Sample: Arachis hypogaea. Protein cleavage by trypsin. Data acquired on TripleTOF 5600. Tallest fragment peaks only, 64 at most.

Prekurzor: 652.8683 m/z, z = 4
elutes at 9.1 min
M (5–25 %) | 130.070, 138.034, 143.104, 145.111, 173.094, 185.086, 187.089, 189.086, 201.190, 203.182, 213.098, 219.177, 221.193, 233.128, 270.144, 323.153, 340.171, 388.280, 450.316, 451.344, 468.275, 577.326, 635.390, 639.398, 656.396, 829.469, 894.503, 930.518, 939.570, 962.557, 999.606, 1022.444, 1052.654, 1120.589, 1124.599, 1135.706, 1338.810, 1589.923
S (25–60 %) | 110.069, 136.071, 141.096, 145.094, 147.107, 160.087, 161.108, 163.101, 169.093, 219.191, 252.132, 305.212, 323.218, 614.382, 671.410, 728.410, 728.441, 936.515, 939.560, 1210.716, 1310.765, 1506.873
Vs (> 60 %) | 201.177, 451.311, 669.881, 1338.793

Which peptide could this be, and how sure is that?
[iTRAQ8plex]-K[iTRAQ8plex]SDITGQPATATTGGYK[iTRAQ8plex] (confidence 99%)

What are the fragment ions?
451.31	y1
614.38	y2
671.41	y3
829.47	y5
930.52	y6
939.57	b3
1052.65	b4
1210.72	b6
1338.79	b7
1506.87	b9
1135.71	b5-H2O
1589.92	b10-H2O
252.13	internal PAT-H2O
270.14	internal PAT
305.21	cleaved tag

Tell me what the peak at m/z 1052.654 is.
It is b4 at m/z 1052.654: the first 4 residues (KSDI), charge 1+.

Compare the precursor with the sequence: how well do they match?
The calculated m/z is 652.8732, so the error is -7.5 ppm.

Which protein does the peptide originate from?
Nicalin (Ahy_B03g068667, A0A445AAF9), residues 171 to 187; it is shared, with other genes numbering 1.

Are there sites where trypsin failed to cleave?
1: after K1.